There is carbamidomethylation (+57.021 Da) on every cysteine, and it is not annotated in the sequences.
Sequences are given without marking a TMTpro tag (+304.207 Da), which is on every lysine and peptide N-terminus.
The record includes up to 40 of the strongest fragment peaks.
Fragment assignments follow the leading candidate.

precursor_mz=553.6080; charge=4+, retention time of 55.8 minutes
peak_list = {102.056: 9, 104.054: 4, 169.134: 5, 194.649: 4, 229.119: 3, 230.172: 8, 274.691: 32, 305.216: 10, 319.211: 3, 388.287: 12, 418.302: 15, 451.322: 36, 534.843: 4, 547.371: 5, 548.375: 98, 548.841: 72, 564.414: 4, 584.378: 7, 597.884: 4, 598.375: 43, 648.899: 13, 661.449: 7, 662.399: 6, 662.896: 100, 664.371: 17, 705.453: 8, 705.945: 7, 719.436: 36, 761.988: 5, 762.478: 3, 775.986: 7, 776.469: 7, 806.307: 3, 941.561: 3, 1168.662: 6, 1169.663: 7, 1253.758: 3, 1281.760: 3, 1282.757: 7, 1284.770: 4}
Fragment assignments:
451.322,y(1)
548.375,y(2)
274.691,y(2)²⁺
418.302,b(1)
664.371,b(3)
548.841,b(4)²⁺
598.375,b(5)²⁺
662.896,b(6)²⁺
719.436,b(7)²⁺
775.986,b(8)²⁺
229.119,internal VE
102.056,immonium E
104.054,immonium M
305.216,whole tag
Match: LMDKVELLLPK
How sure: 99%
Modifications: only the fixed ones | Monoisotopic mass: 2210.3894 Da | Precursor error: +6.1 ppm | Explained intensity: 77% | Bond coverage: 9 of 10 | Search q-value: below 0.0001 | Protein's organism: Mus musculus | Observed mass: 2210.403 Da

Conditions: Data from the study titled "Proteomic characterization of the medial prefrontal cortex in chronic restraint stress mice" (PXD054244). Origin (species): Mus musculus. Sample details: material: medial prefrontal cortex. The protein sample was treated with trypsin for digestion. The mass spectrometer was Orbitrap Fusion Lumos.